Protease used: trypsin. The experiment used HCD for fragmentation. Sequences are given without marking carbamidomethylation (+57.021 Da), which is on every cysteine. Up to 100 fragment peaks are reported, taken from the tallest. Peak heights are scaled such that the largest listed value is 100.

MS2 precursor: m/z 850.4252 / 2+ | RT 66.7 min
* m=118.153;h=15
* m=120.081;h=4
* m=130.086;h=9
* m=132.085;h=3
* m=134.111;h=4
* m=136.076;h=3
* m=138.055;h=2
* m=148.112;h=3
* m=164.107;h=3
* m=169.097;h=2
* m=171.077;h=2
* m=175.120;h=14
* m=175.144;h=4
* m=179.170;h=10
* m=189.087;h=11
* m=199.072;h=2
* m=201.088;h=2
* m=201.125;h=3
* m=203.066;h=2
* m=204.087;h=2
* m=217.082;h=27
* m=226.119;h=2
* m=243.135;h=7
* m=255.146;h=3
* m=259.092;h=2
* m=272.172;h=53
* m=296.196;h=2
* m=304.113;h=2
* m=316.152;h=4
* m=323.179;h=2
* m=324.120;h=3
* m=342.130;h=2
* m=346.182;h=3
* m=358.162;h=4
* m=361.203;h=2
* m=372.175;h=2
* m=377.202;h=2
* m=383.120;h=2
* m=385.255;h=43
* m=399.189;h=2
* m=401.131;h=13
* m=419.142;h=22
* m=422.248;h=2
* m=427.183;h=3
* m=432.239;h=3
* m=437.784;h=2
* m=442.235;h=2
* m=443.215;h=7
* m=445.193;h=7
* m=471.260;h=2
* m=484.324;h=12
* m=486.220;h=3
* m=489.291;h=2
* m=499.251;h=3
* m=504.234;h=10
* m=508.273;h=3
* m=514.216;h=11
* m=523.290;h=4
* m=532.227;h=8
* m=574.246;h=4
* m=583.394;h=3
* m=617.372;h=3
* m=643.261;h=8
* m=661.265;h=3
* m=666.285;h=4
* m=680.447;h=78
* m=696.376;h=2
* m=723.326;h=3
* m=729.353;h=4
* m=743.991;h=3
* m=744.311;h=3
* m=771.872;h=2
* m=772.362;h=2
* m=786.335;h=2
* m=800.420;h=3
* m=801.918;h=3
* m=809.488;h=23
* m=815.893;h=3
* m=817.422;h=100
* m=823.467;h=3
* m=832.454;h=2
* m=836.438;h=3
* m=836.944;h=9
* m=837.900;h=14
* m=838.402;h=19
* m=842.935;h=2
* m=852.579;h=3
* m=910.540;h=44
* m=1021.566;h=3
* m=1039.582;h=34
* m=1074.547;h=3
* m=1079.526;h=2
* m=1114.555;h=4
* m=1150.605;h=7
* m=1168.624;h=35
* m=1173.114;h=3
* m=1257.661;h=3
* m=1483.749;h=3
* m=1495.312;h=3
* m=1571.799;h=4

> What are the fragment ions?
680.45 = y6 | 272.17 = y2 | 910.54 = y8 | 385.26 = y3 | 1168.62 = y10 | 1039.58 = y9 | 217.08 = b2 | 809.49 = y7 | 419.14 = b4 | 175.12 = y1 | 401.13 = b4-H2O | 484.32 = y4 | 189.09 = a2 | 514.22 = b5-H2O | 504.23 = a5 | 643.26 = b6-H2O | 532.23 = b5 | 445.19 = int ESDL | 243.14 = int LE | 1150.61 = y10-H2O | 316.15 = int SDL | 358.16 = int DLE | 583.39 = y5 | 1021.57 = y9-H2O | 255.15 = y2-NH3 | 661.27 = b6 | 296.20 = int PVV | 304.11 = b3 | 372.18 = int LEE | 203.07 = int SD | 199.07 = b2-H2O | 259.09 = int EE

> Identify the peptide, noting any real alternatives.
SESDLEETEPVVIPR
Conf.: high, 99%

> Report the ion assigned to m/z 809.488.
Ion y7 is the peak at m/z 809.488: the last 7 residues (EPVVIPR), charge 1+.

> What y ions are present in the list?
y1, y2, y3, y4, y5, y6, y7, y8, y9 and y10.

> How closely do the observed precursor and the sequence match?
Against the calculated m/z of 850.4229, the error is +2.7 ppm.